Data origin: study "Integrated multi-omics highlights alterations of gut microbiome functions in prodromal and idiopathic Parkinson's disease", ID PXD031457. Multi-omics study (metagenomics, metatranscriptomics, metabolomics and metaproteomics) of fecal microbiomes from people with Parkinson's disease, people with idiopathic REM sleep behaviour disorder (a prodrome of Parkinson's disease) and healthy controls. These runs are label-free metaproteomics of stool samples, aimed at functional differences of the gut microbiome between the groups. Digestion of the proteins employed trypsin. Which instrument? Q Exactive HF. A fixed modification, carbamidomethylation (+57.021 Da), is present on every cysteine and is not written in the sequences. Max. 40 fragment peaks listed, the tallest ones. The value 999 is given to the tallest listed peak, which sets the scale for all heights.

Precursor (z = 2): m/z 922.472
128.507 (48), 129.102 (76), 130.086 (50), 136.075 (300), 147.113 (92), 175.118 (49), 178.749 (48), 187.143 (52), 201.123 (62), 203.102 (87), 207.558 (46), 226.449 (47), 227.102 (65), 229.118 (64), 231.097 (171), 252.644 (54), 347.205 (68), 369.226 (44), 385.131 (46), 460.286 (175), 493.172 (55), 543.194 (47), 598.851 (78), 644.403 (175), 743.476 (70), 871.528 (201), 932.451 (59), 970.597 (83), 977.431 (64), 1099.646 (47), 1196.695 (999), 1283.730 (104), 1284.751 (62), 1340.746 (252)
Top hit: TEGDTGSPEVQVAILTAR, 99%
Modifications: none; Formula: C77H130N22O30; Calculated monoisotopic mass: 1842.9323 Da; Cleavages seen: 12 of 17; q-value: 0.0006; Order not fixed by the main ion series: T1-E2, G3-T5, A13-I14, T16-A17
Ion assignments: 175.118: y1; 201.123: EV-CO internal; 203.102: a2; 227.102: PE internal; 229.118: EV internal; 231.097: b2; 347.205: y3; 385.131: b4-H2O; 460.286: y4; 543.194: b6-H2O; 598.851: y11(2+); 644.403: y6; 743.476: y7; 871.528: y8; 970.597: y9; 1099.646: y10; 1196.695: y11; 1283.730: y12; 1284.751: y12+i; 1340.746: y13